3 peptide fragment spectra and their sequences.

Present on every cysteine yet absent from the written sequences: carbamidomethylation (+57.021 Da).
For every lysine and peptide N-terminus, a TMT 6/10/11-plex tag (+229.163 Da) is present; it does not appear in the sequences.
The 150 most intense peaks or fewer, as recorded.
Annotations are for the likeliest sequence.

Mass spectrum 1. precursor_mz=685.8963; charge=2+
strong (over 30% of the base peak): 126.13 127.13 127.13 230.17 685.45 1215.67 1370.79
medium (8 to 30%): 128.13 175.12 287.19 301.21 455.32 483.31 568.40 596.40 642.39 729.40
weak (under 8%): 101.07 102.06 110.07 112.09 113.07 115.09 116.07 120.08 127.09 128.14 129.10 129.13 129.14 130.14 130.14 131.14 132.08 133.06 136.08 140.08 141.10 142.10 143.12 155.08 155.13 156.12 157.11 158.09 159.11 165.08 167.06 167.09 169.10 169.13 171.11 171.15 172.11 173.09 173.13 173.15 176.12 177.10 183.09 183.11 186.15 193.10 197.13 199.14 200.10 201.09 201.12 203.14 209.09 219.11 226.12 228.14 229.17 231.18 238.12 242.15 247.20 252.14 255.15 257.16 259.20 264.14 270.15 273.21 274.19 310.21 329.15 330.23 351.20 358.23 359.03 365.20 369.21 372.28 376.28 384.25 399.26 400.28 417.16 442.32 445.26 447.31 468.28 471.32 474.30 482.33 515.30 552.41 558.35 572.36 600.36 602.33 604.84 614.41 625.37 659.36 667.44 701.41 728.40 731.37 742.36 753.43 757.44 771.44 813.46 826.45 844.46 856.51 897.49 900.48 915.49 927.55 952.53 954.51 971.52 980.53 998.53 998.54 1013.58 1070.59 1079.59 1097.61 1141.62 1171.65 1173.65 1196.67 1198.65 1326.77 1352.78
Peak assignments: 102.06 = imm. E, 112.09 = imm. R-NH3, 126.13 = reporter, 127.13 = reporter, 127.13 = reporter, 128.13 = reporter, 128.14 = reporter, 129.13 = reporter, 129.14 = reporter, 130.14 = reporter, 130.14 = reporter, 131.14 = reporter, 157.11 = y1-H2O, 158.09 = y1-NH3, 175.12 = y1, 176.12 = y1 isotope, 230.17 = whole tag, 231.18 = whole tag isotope, 252.14 = int(PAT-H2O), 257.16 = y2-NH3, 270.15 = int(PAT), 273.21 = a1, 274.19 = y2, 301.21 = b1, 369.21 = int(PATV), 372.28 = a2, 400.28 = b2, 468.28 = int(PATVV), 471.32 = b3, 474.30 = y4, 572.36 = a4, 600.36 = b4, 625.37 = y6-NH3, 642.39 = y6, 701.41 = a5, 729.40 = b5, 753.43 = y7-H2O, 771.44 = y7, 826.45 = b6, 897.49 = b7, 900.48 = y8, 971.52 = y9, 980.53 = b8-H2O, 998.54 = b8, 1070.59 = y10, 1079.59 = b9-H2O, 1097.61 = b9, 1196.67 = b10, 1370.79 = p
Likeliest peptide: AVAEEPATVVR
P(correct): 99%
Runners-up: none
Modifications: only the fixed ones
Elemental formula: C57[13C]4H104N15[15N]O19
Share of listed intensity explained: 57%
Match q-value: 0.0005
Protein: DNA mismatch repair protein MutS (mutS, Q0KCC0)
Protein's organism: Cupriavidus necator

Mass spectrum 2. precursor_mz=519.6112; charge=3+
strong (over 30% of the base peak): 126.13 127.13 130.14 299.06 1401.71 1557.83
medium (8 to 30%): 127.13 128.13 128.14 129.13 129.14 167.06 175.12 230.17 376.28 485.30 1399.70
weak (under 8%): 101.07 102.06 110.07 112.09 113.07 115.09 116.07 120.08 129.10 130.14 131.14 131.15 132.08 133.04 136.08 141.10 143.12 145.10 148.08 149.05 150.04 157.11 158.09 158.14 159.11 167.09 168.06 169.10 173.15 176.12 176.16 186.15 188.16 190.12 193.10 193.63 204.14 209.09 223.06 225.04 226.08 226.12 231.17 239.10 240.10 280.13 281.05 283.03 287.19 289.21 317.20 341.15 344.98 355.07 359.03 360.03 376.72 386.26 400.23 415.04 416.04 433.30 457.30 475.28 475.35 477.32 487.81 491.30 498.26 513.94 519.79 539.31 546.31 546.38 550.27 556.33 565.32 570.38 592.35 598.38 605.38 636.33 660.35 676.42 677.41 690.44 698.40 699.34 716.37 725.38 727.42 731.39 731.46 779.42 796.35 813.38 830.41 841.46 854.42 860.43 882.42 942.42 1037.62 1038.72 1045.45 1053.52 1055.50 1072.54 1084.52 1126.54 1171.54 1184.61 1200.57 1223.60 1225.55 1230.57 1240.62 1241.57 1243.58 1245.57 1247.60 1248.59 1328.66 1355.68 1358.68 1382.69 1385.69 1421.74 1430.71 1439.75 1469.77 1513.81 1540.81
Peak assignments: 101.07 = imm. Q, 102.06 = imm. E, 112.09 = imm. R-NH3, 126.13 = reporter, 127.13 = reporter, 127.13 = reporter, 128.13 = reporter, 128.14 = reporter, 129.13 = reporter, 129.14 = reporter, 130.14 = reporter, 130.14 = reporter, 131.14 = reporter, 131.15 = reporter, 133.04 = imm. C(cam), 157.11 = y1-H2O, 158.09 = y1-NH3, 175.12 = y1, 176.12 = y1 isotope, 230.17 = whole tag, 231.17 = whole tag isotope, 289.21 = a1, 317.20 = b1, 386.26 = a2, 457.30 = a3, 485.30 = b3, 539.31 = y4-NH3, 556.33 = y4, 570.38 = a4, 598.38 = b4, 699.34 = y5-NH3, 716.37 = y5, 727.42 = b5, 813.38 = y6-NH3, 830.41 = y6, 841.46 = b6, 942.42 = y7-NH3, 1055.50 = y8-NH3, 1072.54 = y8, 1126.54 = y9-NH3, 1223.60 = y10-NH3, 1240.62 = y10
Likeliest peptide: SPALENCPQRR
P(correct): 90%
Runners-up: none
Modifications: only the fixed ones
Elemental formula: C61[13C]4H110N21[15N]O20S
Share of listed intensity explained: 42%
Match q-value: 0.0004
Protein: Small ribosomal subunit protein uS12 (rpsL, Q0K609)
Protein's organism: Cupriavidus necator

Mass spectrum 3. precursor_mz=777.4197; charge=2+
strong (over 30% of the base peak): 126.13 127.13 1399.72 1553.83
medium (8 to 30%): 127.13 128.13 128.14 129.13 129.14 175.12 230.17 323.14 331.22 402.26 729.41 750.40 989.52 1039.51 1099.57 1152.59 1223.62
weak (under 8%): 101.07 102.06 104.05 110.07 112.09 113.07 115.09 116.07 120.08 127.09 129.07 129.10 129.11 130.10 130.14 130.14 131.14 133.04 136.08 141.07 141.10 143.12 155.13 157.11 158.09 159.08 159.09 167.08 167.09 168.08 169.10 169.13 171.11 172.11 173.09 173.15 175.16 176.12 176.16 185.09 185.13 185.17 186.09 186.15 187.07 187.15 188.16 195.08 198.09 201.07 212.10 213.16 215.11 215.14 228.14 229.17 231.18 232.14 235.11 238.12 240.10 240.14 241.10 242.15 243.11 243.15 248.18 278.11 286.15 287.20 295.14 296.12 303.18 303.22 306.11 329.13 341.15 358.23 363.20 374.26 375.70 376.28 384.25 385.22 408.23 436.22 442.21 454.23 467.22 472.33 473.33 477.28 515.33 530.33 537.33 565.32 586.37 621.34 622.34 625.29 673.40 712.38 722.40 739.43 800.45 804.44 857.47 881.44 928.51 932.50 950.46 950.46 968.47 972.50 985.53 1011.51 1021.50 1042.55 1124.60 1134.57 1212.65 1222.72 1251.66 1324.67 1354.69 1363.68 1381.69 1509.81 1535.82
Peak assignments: 101.07 = imm. Q, 104.05 = imm. M, 112.09 = imm. R-NH3, 126.13 = reporter, 127.13 = reporter, 127.13 = reporter, 128.13 = reporter, 128.14 = reporter, 129.11 = imm. R, 129.13 = reporter, 129.14 = reporter, 130.14 = reporter, 130.14 = reporter, 131.14 = reporter, 136.08 = imm. Y, 157.11 = y1-H2O, 158.09 = y1-NH3, 175.12 = y1, 176.12 = y1 isotope, 215.11 = y2-NH3, 228.14 = int(VAG), 230.17 = whole tag, 231.18 = whole tag isotope, 232.14 = y2, 286.15 = y3-NH3, 303.18 = y3, 303.22 = a1, 331.22 = b1, 374.26 = a2, 384.25 = b2-H2O, 385.22 = y4-NH3, 402.26 = b2, 515.33 = y5, 537.33 = a3, 565.32 = b3, 586.37 = y6, 622.34 = b4, 673.40 = y7, 722.40 = a5, 750.40 = b5, 804.44 = y8, 881.44 = b6, 932.50 = y9, 950.46 = b7-H2O, 968.47 = b7, 972.50 = y10-NH3, 989.52 = y10, 1011.51 = a8, 1021.50 = b8-H2O, 1039.51 = b8, 1124.60 = a9, 1152.59 = b9, 1223.62 = y12, 1251.66 = b10, 1553.83 = p
Likeliest peptide: TAYGQMSALVAGR
P(correct): 99%
Runners-up: none
Modifications: only the fixed ones
Elemental formula: C64[13C]4H113N18[15N]O20S
Share of listed intensity explained: 67%
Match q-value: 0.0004
Protein: Ancillary SecYEG translocon subunit (H16_A2362, Q0K964)
Protein's organism: Cupriavidus necator

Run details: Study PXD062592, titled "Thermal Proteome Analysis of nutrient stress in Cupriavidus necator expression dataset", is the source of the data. The sample comes from Cupriavidus necator H16. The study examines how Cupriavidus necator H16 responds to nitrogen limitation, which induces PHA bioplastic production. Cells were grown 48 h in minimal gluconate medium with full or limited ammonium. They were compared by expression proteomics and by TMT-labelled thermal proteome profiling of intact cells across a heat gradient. Proteins were cut into peptides with trypsin. The data come from Q Exactive. The peak lists were processed by MaxQuant, which moves fragments of known charge to their 1+ m/z.